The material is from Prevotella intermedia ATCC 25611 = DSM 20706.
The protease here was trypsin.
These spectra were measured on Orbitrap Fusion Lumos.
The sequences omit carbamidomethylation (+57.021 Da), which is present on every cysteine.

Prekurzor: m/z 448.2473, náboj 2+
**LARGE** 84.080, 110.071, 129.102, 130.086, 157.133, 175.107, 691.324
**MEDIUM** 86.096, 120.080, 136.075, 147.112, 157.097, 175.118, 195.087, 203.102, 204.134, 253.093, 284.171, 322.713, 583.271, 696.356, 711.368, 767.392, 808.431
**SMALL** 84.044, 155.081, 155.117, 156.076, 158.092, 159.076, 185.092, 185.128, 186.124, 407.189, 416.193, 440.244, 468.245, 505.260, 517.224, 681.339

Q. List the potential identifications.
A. KAIDTYGK
Confidence: 0.99

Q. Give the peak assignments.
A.
* 129.10 = y1-18
* 84.08 = imm K-17
* 130.09 = y1-17
* 147.11 = y1
* 86.10 = imm L/I
* 767.39 = y7
* 136.08 = imm Y
* 204.13 = y2
* 696.36 = y6
* 583.27 = y5
* 186.12 = y2-18
* 468.25 = y4

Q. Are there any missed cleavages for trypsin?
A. Uncut after K1; total 1.

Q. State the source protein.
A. RagB/SusD family nutrient uptake outer membrane protein (CTM53_04595, A0AAJ3VE08), residues 267 to 274; it is shared, with other genes numbering 13.

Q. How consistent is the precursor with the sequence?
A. Theory gives m/z 448.2478; the error is then -1.2 ppm.